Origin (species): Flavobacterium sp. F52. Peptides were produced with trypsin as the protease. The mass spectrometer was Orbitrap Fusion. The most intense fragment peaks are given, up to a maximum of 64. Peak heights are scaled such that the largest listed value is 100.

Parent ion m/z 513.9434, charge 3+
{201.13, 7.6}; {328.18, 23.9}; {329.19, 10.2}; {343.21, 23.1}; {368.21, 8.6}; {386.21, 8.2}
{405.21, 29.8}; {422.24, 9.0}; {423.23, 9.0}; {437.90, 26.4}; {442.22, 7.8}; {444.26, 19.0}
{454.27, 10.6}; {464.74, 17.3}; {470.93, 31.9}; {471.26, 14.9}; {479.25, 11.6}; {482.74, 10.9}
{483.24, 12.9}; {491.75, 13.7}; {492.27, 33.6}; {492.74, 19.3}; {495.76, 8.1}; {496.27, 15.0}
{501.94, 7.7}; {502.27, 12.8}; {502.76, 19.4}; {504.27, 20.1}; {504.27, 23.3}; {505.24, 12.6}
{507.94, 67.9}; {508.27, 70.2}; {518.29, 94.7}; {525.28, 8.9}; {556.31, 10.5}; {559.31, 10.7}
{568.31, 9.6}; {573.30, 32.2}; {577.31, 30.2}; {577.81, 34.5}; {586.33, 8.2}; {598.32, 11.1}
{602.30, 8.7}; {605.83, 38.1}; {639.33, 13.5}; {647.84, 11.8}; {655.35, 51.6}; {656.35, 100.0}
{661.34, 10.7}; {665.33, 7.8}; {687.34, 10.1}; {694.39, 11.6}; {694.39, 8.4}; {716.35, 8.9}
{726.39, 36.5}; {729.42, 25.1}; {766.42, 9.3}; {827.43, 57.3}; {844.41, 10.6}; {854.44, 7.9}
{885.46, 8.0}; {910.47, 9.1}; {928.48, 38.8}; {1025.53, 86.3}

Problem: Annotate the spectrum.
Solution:
mz,ion
405.21,y(3) +TER
518.29,y(4) +I
655.35,y(5) +H
328.18,y(5)²⁺
726.39,y(6) +A
827.43,y(7) +T
928.48,y(8) +T
464.74,y(8)²⁺
1025.53,y(9) +P
577.31,y(10)²⁺ +K
605.83,y(11)²⁺ +G
656.35,y(12)²⁺ +T
437.90,y(12)³⁺
885.46,b(9)
568.31,b(11)²⁺ +HI
910.47,y(8)-H2O
504.27,y(9)-H2O²⁺
647.84,y(12)-NH3²⁺
502.76,b(10)-H2O²⁺
559.31,b(11)-H2O²⁺
201.13,a(2)
507.94,precursor-H2O³⁺
508.27,precursor-NH3³⁺
577.81,y(10)²⁺ M+1

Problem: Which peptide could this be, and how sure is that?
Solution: EVTGKPTTAHITER
Conf.: 0.99